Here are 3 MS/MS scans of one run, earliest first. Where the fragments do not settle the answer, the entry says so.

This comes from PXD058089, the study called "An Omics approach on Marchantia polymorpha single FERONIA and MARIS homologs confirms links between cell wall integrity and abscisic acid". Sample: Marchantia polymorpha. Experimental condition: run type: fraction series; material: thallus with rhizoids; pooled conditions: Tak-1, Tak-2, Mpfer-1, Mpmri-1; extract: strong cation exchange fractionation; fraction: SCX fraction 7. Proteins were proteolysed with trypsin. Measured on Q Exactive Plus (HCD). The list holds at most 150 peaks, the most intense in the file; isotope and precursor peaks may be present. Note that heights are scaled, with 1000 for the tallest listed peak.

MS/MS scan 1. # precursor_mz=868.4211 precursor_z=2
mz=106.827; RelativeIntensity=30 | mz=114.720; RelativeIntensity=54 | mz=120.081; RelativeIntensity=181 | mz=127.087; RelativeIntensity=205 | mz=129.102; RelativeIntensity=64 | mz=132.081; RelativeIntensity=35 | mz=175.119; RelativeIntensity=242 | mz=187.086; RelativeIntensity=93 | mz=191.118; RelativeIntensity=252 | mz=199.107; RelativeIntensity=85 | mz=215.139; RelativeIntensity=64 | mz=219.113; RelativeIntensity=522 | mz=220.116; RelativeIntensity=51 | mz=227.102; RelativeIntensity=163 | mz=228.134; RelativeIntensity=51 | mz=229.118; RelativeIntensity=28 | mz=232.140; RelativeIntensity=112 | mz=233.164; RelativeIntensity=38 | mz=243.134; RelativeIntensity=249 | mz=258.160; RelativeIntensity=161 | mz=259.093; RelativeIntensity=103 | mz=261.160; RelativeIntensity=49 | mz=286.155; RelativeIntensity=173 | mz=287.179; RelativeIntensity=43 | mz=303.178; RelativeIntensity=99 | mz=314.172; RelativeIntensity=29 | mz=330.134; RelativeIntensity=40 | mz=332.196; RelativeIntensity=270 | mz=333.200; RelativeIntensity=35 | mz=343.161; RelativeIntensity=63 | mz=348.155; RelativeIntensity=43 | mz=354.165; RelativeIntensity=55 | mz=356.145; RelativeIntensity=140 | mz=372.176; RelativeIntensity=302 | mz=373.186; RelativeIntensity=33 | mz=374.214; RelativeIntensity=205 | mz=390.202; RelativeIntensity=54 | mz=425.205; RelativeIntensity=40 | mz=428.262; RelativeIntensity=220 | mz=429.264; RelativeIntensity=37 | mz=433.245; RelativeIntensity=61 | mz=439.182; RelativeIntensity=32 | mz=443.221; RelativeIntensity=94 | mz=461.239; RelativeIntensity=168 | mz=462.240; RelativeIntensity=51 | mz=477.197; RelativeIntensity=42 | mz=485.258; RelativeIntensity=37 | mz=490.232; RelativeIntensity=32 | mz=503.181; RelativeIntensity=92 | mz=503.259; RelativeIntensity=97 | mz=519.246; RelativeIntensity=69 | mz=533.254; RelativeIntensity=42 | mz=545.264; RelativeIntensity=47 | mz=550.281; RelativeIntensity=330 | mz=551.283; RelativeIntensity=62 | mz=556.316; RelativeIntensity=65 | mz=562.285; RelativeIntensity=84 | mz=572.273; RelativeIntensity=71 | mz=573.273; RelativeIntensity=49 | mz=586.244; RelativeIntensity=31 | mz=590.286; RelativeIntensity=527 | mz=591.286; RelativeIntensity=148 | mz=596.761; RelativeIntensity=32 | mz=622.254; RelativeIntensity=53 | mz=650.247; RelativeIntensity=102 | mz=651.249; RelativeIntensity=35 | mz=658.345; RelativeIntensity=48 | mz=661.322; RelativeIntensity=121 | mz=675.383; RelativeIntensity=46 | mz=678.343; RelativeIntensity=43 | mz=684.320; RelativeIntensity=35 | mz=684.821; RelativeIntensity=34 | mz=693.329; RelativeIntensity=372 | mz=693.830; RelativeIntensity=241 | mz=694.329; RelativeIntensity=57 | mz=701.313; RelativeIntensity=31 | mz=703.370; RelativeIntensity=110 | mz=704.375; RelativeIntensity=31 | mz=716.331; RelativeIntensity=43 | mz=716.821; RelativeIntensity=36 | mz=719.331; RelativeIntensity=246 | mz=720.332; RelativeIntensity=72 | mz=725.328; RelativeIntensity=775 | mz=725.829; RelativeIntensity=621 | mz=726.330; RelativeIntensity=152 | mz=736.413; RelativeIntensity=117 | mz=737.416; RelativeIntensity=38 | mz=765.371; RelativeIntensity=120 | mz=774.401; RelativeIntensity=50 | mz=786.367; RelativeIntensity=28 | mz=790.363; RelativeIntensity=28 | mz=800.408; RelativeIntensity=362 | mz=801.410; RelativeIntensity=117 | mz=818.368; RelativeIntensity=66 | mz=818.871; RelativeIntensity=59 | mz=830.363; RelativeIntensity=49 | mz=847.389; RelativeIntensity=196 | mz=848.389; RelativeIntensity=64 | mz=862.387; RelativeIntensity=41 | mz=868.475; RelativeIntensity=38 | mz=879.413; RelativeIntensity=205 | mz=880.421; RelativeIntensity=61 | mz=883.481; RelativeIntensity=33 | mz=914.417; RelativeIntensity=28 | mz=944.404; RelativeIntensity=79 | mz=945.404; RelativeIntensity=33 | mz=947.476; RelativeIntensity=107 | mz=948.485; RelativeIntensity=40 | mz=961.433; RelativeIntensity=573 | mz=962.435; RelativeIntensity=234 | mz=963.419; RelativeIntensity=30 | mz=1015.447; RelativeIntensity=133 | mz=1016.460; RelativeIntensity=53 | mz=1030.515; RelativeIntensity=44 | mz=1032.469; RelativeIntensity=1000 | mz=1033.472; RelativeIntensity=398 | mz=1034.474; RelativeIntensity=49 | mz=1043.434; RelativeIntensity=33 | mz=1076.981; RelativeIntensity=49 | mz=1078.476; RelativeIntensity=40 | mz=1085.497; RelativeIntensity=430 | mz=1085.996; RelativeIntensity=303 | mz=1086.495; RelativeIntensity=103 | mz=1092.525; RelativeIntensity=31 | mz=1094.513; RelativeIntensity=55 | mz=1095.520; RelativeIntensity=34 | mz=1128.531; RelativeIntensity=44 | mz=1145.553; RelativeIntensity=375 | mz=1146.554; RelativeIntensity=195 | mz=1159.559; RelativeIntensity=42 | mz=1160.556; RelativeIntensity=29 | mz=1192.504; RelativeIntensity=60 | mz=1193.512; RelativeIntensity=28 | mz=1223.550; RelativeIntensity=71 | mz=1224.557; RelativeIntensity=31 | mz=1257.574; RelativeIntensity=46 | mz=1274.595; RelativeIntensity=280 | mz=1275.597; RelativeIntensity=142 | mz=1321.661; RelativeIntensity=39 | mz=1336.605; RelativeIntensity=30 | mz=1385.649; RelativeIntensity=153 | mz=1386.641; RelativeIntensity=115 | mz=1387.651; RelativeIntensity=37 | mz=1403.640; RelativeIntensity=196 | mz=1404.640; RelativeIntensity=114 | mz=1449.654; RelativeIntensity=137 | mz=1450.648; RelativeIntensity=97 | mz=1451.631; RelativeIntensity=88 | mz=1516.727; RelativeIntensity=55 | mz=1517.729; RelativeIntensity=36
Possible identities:
* AFLEEIANQESEAQR selected as M+1 (secure)
PTMs: none
Neutral mass: 1734.828 Da (M+1 peak)
Stretches of unproven order: A1-F2
Annotated peaks: 1032.469: y9, 961.433: y8, 590.286: b5, 219.113: b2, 1033.472: y9 isotope, 1145.553: b10, 372.176: int(LEE), 1274.595: y11, 332.196: b3, 191.118: a2, 243.134: int(LE), 719.331: y6, 175.119: y1, 962.435: y8 isotope, 374.214: y3, 847.389: y7, 1403.640: y12, 1146.554: b10 isotope, 120.081: imm F, 286.155: y2-NH3, 461.239: b4, 591.286: b5 isotope, 1275.597: y11 isotope, 1015.447: y9-NH3, 1404.640: y12 isotope, 703.370: b6, 259.093: int(EE), 303.178: y2, 503.259: y4, 562.285: a5, 944.404: y8-NH3, 720.332: y6 isotope, 572.273: b5-H2O, 519.246: int(FLEE), 215.139: int(LE-CO), 848.389: y7 isotope, 433.245: a4, 354.165: int(LEE-H2O), 1516.727: y13, 390.202: int(FLE), 220.116: b2 isotope, 462.240: b4 isotope, 774.401: b7, 261.160: int(FL), 830.363: y7-NH3, 573.273: b5-H2O isotope, 1034.474: y9 2nd isotope, 1257.574: y11-NH3, 1128.531: b10-NH3, 233.164: int(FL-CO), 485.258: int(LEEI), 1517.729: y13 isotope, 333.200: b3 isotope, 945.404: y8-NH3 isotope, 704.375: b6 isotope, 314.172: int(EIA)

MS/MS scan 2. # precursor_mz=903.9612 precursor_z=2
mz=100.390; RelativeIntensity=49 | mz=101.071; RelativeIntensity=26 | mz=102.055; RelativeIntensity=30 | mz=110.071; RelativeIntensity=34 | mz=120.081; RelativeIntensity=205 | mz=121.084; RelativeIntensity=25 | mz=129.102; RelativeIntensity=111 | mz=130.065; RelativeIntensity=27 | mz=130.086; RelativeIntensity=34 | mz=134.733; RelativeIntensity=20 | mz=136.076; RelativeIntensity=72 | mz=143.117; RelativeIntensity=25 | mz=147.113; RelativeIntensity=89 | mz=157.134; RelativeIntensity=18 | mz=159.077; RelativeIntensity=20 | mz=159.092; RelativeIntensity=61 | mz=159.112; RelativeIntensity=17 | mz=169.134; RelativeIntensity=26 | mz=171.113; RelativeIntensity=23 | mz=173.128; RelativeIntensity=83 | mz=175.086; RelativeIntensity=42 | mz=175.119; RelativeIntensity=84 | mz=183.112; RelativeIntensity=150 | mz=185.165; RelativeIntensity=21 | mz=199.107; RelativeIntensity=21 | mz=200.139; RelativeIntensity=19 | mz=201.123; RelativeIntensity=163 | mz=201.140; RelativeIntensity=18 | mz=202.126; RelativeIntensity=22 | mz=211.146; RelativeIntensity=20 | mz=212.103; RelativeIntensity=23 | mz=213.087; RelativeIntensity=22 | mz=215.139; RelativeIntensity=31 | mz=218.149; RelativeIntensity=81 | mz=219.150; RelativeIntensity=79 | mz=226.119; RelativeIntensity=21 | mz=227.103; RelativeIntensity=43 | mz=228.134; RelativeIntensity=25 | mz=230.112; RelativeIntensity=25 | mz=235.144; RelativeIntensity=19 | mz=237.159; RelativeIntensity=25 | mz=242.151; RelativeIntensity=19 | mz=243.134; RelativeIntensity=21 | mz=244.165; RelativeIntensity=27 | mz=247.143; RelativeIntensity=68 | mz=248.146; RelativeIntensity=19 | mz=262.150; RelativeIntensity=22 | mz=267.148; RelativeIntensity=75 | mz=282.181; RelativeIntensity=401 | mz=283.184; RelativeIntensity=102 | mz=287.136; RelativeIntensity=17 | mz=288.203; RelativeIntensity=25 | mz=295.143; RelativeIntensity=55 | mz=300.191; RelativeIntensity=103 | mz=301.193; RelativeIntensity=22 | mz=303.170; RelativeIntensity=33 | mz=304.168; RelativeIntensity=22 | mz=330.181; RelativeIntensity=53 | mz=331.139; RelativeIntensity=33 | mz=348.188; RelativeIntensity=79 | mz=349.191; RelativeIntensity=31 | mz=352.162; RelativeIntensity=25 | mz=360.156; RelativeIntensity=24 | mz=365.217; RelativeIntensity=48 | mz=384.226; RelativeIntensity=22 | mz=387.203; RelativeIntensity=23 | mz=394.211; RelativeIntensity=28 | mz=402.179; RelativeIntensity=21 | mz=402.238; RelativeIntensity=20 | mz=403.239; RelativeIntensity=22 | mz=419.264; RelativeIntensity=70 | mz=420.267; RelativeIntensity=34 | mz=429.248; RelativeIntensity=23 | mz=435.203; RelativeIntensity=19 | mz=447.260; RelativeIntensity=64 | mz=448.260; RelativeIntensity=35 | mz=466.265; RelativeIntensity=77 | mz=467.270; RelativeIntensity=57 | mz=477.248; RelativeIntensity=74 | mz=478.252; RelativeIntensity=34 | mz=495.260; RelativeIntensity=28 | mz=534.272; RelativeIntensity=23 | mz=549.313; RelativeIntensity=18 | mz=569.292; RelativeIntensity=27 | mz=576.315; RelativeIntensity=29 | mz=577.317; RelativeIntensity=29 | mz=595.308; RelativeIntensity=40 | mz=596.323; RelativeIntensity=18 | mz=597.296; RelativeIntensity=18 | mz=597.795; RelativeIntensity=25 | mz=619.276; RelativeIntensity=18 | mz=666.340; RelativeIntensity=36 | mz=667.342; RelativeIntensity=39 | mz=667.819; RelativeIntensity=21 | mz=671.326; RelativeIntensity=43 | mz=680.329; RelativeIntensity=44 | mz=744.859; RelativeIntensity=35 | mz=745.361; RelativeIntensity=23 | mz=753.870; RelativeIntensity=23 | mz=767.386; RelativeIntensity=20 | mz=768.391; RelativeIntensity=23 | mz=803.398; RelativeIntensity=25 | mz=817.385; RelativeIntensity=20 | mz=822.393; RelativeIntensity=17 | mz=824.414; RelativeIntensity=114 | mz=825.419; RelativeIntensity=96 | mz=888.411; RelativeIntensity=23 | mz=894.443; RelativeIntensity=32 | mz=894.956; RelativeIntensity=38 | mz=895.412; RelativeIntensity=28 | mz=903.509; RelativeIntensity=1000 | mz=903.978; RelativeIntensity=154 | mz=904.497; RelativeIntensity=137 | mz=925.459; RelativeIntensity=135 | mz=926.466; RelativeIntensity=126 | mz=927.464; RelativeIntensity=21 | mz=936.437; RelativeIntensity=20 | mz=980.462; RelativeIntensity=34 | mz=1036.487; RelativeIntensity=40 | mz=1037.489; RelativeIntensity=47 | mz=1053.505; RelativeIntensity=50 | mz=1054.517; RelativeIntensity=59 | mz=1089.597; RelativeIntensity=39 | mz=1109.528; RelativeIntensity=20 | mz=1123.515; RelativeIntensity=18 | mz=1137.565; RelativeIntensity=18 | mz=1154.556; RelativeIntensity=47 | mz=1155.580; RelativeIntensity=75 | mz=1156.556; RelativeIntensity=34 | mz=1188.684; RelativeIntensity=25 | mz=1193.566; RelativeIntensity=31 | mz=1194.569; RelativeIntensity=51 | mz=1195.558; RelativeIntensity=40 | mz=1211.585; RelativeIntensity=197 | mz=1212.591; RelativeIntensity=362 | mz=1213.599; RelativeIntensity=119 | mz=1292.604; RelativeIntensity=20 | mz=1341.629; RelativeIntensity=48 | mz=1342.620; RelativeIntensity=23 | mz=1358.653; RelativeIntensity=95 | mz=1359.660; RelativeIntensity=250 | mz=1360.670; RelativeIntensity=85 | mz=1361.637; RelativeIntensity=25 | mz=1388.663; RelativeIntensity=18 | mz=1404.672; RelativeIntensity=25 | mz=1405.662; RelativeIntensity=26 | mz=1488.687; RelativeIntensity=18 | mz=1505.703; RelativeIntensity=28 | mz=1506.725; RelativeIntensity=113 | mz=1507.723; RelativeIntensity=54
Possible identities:
* VTVFFGTQTGTAETFAK selected as M+2 (secure)
PTMs: none
Neutral mass: 1805.908 Da (M+2 peak)
Stretches of unproven order: V1-T2
Annotated peaks: 282.181: b3-H2O, 1212.591: y12 isotope, 1359.660: y13 isotope, 120.081: imm F, 1211.585: y12, 201.123: b2, 183.112: b2-H2O, 925.459: y9, 926.466: y9 isotope, 1213.599: y12 2nd isotope, 824.414: y8, 129.102: y1-H2O, 300.191: b3, 283.184: b3-H2O isotope, 825.419: y8 isotope, 1358.653: y13, 147.113: y1, 1360.670: y13 2nd isotope, 173.128: a2, 218.149: y2, 348.188: y3-NH3, 219.150: int(VF-CO), 466.265: y4, 267.148: int(FF-CO), 419.264: a4, 247.143: int(VF), 447.260: b4, 1054.517: y10 isotope, 295.143: int(FF), 1194.569: y12-NH3, 1053.505: y10, 365.217: y3, 1341.629: y13-NH3, 1154.556: y11, 1037.489: y10-NH3 isotope, 595.308: y5, 1036.487: y10-NH3, 667.342: y6 isotope, 666.340: y6, 744.859: y14-NH3^2+, 448.260: b4 isotope, 130.086: y1-NH3, 420.267: a4 isotope, 894.443: precursor-NH3^2+, 1193.566: b12-NH3, 349.191: y3-NH3 isotope, 102.055: imm E, 576.315: b5-H2O, 577.317: b5-H2O isotope, 495.260: int(TVFF), 394.211: int(VFF), 101.071: imm Q, 230.112: int(TQ), 597.795: y12-H2O^2+ isotope, 352.162: int(FFG), 121.084: imm F isotope, 768.391: y7 isotope, 429.248: b4-H2O, 212.103: int(TQ-H2O), 745.361: y14-NH3^2+ isotope, 202.126: b2 isotope, 301.193: b3 isotope, 927.464: y9 2nd isotope, 767.386: y7, 159.077: int(GT), 248.146: int(VF) isotope, 200.139: y2-H2O, 597.296: y12-H2O^2+, 1488.687: y14-NH3, 287.136: int(GTQ)

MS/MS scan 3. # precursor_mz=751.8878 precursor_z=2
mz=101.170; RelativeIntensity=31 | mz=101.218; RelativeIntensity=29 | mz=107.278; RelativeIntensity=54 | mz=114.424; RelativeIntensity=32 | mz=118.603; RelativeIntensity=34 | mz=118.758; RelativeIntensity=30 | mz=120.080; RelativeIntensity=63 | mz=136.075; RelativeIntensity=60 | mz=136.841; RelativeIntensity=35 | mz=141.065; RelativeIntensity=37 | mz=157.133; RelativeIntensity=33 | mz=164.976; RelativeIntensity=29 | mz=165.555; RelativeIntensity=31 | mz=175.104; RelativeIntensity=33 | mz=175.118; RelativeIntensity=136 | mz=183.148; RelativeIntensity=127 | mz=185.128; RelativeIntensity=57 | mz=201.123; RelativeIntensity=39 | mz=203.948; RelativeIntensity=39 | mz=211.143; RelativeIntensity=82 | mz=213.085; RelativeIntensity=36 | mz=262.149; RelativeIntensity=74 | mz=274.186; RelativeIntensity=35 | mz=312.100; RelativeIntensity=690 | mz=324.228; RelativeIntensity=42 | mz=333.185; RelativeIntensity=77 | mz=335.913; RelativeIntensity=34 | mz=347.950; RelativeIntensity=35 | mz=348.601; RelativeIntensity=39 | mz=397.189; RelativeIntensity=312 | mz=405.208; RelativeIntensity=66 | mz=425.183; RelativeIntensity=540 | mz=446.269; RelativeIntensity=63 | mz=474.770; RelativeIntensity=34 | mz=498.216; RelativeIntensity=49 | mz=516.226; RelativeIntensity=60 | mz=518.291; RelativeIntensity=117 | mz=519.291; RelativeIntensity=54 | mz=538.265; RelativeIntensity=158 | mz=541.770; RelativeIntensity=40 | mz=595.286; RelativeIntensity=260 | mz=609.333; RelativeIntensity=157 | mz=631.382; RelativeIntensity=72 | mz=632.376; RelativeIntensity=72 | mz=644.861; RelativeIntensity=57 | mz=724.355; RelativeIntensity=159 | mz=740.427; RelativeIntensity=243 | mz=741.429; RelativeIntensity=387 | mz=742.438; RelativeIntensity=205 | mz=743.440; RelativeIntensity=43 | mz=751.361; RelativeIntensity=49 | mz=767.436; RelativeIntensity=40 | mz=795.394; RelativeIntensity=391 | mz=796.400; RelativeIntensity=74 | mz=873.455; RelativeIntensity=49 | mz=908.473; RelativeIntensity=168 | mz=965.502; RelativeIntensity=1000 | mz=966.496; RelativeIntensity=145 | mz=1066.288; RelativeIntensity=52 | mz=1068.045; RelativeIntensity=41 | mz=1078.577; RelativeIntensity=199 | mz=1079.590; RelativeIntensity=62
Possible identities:
* C(pyrocam)APLLGLADYIASR (favoured)
Neutral mass: 1501.761 Da
Annotated peaks: 965.502: y9, 312.100: b3, 425.183: b4, 795.394: y7, 397.189: a4, 595.286: b6, 1078.577: y10, 908.473: y8, 724.355: y6, 538.265: b5, 609.333: y5, 175.118: y1, 183.148: int(PL-CO), 211.143: int(PL), 333.185: y3, 796.400: y7 isotope, 262.149: y2, 446.269: y4, 1079.590: y10 isotope, 136.075: imm Y, 185.128: int(LA), 644.861: y12^2+, 324.228: int(PLL), 157.133: int(LA-CO)